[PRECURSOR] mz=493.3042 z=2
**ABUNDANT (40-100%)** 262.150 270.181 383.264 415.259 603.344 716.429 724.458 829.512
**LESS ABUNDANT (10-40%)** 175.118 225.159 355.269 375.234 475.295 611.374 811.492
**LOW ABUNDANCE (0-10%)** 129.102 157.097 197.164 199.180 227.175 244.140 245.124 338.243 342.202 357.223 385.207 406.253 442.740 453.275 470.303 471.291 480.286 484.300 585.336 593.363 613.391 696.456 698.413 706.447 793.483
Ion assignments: 262.150 y2+ | 603.344 y5+ | 415.259 y7++ | 724.458 b7+ | 716.429 y6+ | 383.264 b4+ | 829.512 y7+ | 270.181 b3+ | 375.234 y3+ | 611.374 b6+ | 811.492 b8+ | 355.269 a4+ | 175.118 y1+ | 484.300 precursor-H2O++ | 470.303 y4-H2O+ | 157.097 b2+ | 342.202 int(LLD) | 706.447 b7-H2O+ | 129.102 a2+ | 244.140 y2-H2O+ | 471.291 y4-NH3+ | 593.363 b6-H2O+ | 406.253 y7-H2O++ | 245.124 y2-NH3+ | 585.336 y5-H2O+ | 227.175 int(LL) | 199.180 int(LL-CO) | 698.413 y6-H2O+ | 793.483 b8-H2O+ | 357.223 y3-H2O+
Candidate: GVLLDLLSR, probability 0.99
Calculated monoisotopic mass: 984.5968 Da
Matched intensity: 94%
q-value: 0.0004
Measured neutral mass: 984.594 Da
Residues the ladder does not order: G1-V2, D5-L6

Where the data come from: The proteins were cleaved with trypsin. Fragment spectra were generated by CID and measured on LTQ Orbitrap Velos.